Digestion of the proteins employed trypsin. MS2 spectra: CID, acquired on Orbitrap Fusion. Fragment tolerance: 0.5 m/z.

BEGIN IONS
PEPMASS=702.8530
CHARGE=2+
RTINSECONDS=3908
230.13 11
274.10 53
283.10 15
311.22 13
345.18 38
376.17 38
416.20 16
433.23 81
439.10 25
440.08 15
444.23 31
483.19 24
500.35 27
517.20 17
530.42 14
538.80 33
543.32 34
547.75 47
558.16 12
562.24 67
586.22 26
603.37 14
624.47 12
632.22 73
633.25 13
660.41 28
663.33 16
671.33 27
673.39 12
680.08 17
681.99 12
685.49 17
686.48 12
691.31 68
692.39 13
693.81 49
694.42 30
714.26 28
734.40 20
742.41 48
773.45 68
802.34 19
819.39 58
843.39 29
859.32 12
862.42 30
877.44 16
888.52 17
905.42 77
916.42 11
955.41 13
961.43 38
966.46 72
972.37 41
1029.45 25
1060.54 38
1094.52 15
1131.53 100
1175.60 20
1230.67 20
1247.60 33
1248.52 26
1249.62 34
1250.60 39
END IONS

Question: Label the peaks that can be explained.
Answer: y1 +K[TMT6plex] 376.17, y2 +G 433.23, y3 +E 562.24, y4 +E 691.31, y5 +Q 819.39, y6 +F 966.46, y7 +Q 1094.52, y7(2+) 547.75, b2 +YF 311.22, b3 +Q 439.10, b4 +F 586.22, b5 +Q 714.26, b6 +E 843.39, b7 +E 972.37, b8 +G 1029.45, y2-NH3 416.20, y5-NH3 802.34, b7-NH3 955.41, a2 283.10, precursor-H2O(2+) 693.81, y4 isotope 692.39

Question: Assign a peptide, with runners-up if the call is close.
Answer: YFQFQEEGK[TMT6plex]
Certainty: 0.99

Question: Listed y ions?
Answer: y1, y2, y3, y4, y5, y6 and y7.